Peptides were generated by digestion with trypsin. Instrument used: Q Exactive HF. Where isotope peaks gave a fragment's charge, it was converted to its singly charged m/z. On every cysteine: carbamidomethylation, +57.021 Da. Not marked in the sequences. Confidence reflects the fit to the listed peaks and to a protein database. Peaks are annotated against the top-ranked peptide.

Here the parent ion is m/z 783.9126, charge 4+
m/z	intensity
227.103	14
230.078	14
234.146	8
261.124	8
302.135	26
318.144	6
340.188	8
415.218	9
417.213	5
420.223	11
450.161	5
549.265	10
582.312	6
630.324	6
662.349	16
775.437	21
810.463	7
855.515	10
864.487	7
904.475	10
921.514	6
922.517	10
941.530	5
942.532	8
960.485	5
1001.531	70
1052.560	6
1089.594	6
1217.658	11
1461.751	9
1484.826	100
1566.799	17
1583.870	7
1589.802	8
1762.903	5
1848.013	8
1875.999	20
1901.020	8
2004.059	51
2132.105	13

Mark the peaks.
internal PE at 227.10; y2 at 234.15; internal PY at 261.12; b3 at 302.14; internal PEL at 340.19; b4 at 415.22; y3 at 420.22; y4 at 549.27; internal PELLE at 582.31; internal PYLQQ at 630.32; y5 at 662.35; y6 at 775.44; b8 at 810.46; y7 at 904.48; y8 at 1001.53; b10 at 1052.56; b16 at 1762.90; b17 at 1876.00; b18 at 2004.06; b19 at 2132.11

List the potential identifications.
TAEIKPAVNQIEAHPYLQQPELLEWSK
Probability: 99%